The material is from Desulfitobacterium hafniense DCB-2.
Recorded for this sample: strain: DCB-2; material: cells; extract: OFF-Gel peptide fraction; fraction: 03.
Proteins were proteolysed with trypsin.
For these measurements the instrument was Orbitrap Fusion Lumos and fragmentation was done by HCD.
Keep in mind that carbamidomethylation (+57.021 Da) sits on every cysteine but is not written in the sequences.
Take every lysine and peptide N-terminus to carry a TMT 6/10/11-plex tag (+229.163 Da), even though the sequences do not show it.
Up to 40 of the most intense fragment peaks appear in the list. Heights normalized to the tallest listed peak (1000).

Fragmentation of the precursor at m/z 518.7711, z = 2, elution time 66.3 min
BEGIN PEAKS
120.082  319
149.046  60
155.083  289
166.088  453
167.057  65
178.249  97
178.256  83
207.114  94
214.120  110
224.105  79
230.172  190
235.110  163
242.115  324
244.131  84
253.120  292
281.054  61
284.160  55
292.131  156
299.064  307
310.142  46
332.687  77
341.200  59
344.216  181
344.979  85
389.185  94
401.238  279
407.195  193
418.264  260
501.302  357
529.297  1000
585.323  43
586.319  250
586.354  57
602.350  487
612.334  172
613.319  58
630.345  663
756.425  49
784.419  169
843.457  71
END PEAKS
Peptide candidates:
1. NGQTPGSF: near certain
Modifications: only the fixed ones
Calculated monoisotopic mass: 1035.5188 Da
Share of listed intensity explained: 76%
Cleavages seen: 7 of 7
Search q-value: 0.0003
Peptide ends: one end was not made by the enzyme
Ions assigned: 166.088 = y1; 253.120 = y2; 310.142 = y3; 407.195 = y4; 344.216 = b1; 401.238 = b2; 529.297 = b3; 630.345 = b4; 784.419 = b6; 235.110 = y2-H2O; 292.131 = y3-H2O; 389.185 = y4-H2O; 612.334 = b4-H2O; 613.319 = b4-NH3; 501.302 = a3; 602.350 = a4; 756.425 = a6; 155.083 = internal PG; 224.105 = internal PGS-H2O; 242.115 = internal PGS; 120.082 = Imm-F; 230.172 = whole tag